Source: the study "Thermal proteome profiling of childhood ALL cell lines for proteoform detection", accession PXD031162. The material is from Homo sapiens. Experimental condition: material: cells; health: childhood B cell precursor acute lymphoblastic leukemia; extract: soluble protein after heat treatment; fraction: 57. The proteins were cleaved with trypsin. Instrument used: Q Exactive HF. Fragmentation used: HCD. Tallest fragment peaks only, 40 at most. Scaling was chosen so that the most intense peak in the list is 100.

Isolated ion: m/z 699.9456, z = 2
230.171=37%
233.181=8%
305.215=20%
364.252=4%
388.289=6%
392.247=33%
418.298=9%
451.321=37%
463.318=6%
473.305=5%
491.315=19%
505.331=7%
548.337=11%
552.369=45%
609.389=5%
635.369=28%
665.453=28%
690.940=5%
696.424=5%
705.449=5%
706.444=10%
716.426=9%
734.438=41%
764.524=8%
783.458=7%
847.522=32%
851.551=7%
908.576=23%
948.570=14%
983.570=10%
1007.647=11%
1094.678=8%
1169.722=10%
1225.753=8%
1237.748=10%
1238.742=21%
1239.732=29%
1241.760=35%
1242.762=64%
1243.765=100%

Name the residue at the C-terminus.
K (lysine).

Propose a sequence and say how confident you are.
1) (tmtpro)-SVGSVITK(tmtpro) (prob. 99%)

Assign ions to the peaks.
m/z 451.321: y1+ +K(tmtpro)
m/z 552.369: y2+ +T
m/z 665.453: y3+ +I
m/z 764.524: y4+ +V
m/z 851.551: y5+ +S
m/z 908.576: y6+ +G
m/z 1007.647: y7+ +V
m/z 392.247: b1+ +(tmtpro)-S
m/z 491.315: b2+ +V
m/z 548.337: b3+ +G
m/z 635.369: b4+ +S
m/z 734.438: b5+ +V
m/z 847.522: b6+ +I
m/z 948.570: b7+ +T
m/z 473.305: b2-H2O+
m/z 716.426: b5-H2O+
m/z 364.252: a1+
m/z 463.318: a2+
m/z 706.444: a5+
m/z 690.940: parent-H2O++
m/z 305.215: whole tag

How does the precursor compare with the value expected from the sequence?
Calculation gives m/z 699.9442, hence an error of +2.0 ppm.

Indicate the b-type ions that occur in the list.
b1, b2, b3, b4, b5, b6 and b7.